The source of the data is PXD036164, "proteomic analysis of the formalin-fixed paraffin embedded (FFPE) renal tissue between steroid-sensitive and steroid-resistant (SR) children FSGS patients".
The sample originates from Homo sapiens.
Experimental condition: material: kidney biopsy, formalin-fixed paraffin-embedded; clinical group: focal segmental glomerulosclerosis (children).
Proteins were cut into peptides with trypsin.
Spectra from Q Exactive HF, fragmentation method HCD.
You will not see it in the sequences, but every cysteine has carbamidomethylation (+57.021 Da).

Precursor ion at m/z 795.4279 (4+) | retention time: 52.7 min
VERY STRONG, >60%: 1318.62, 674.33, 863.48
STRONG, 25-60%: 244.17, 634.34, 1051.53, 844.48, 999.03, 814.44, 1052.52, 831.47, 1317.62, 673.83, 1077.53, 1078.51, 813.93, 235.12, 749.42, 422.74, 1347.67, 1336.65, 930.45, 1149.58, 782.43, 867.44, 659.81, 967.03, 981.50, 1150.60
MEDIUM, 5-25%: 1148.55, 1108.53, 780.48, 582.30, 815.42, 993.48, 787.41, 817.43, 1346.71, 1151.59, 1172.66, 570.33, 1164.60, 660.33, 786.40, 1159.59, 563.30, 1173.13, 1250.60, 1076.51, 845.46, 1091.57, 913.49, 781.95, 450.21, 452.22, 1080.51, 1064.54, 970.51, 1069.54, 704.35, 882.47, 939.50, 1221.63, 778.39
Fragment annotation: y8^2 422.74, y4 450.21, y5 563.30, y6-CH4SO 570.33, internal PHIYA 582.30, y6 634.34, y14^2 749.42, y8-CH4SO 780.48, y15^2 813.93, y15^2 M+1 814.44, b8-H2O 817.43, y16-CH4SO^2 831.47, y8 844.48, y16^2 863.48, y19-CH4SO^2 967.03, y18^2 970.51, y19^2 999.03, b10-H2O 1051.53, b20-NH3^2 1052.52, b10 1069.54, b22-NH3^2 1159.59, b11-H2O 1164.60, b12-H2O 1221.63, b13-H2O 1336.65
First choice: EATSVPHIYAIGDVVEGRPELTPIAIM[Oxidation]AGR (prob. 90%)
Elemental formula: C140H228N38O44S
Monoisotopic mass: 3177.6492 Da
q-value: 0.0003
Protein: Thioredoxin reductase 2, mitochondrial (TXNRD2, Q9NNW7)
Position in protein: 347-376
Protein's organism: Homo sapiens
Order taken from the database: E1-A10, D13-V14, G17-T22, P23-I24, M27-R30